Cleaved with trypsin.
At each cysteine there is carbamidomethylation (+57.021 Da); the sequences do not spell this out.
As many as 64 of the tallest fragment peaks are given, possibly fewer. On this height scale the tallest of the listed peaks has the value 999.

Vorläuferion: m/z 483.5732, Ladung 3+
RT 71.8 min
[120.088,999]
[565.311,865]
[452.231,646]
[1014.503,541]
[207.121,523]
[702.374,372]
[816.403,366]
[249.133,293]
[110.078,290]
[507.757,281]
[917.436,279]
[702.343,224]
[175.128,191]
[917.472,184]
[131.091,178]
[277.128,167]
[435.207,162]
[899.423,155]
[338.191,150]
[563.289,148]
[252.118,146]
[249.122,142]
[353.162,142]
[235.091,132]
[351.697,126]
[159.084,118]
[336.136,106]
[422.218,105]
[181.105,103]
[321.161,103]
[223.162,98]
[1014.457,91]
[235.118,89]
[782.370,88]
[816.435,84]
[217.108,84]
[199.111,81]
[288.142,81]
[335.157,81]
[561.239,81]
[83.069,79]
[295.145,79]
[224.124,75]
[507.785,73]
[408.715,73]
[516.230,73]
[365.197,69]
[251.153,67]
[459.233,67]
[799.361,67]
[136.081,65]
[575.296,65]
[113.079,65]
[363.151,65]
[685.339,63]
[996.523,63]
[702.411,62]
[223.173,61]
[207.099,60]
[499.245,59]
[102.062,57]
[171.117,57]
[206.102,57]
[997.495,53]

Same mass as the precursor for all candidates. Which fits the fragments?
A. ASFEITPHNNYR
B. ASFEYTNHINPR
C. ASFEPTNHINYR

Candidate C. Matched b and y ion counts: 4 for A, 2 for B and 10 for C.

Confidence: confident, 99%
Fragment ions: 452.23 y3 | 565.31 y4 | 702.37 y5 | 816.40 y6 | 408.72 y6^2 | 917.47 y7 | 459.23 y7^2 | 1014.50 y8 | 507.76 y8^2 | 499.25 b9^2 | 321.16 y2-NH3 | 435.21 y3-NH3 | 685.34 y5-NH3 | 996.52 y8-H2O | 997.50 y8-NH3 | 563.29 y9-H2O^2 | 365.20 internal NHI